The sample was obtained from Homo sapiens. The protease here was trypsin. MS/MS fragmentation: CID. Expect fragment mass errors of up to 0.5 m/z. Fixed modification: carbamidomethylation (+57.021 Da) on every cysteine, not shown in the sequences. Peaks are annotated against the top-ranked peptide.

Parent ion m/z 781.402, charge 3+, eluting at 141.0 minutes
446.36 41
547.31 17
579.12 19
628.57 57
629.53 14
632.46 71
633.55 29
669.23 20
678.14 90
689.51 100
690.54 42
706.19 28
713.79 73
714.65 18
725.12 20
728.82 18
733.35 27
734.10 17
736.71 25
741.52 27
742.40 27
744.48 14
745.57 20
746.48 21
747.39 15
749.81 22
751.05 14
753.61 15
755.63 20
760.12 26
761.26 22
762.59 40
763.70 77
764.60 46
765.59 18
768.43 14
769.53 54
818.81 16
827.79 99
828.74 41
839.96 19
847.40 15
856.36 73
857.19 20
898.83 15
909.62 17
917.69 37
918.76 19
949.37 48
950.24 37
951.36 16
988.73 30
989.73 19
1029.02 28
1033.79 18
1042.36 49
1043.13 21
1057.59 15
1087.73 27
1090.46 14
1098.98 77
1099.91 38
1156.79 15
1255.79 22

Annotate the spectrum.
y5 632.46; y6 689.51; y8 917.69; y9 988.73; y10 1087.73; y14^2+ 736.71; y17^2+ 898.83; b6 547.31; b11 1057.59; b12 1156.79; b12^2+ 579.12; b13 1255.79; b13^2+ 628.57; b14^2+ 678.14; b15^2+ 713.79; b17^2+ 827.79; b18^2+ 856.36; b22^2+ 1098.98; y4 or b5 446.36; y18^2+ or b19^2+ 949.37; y20^2+ or b21^2+ 1042.36; y5 isotope 633.55; y6 isotope 690.54; y8 isotope 918.76; y9 isotope 989.73

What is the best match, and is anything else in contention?
ASTGETPNLGEVVVAEVGWDALK
Confidence in the match: 0.99
Alternatives: none

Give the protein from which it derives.
Tenascin (TNC, P24821), residues 1160 to 1182.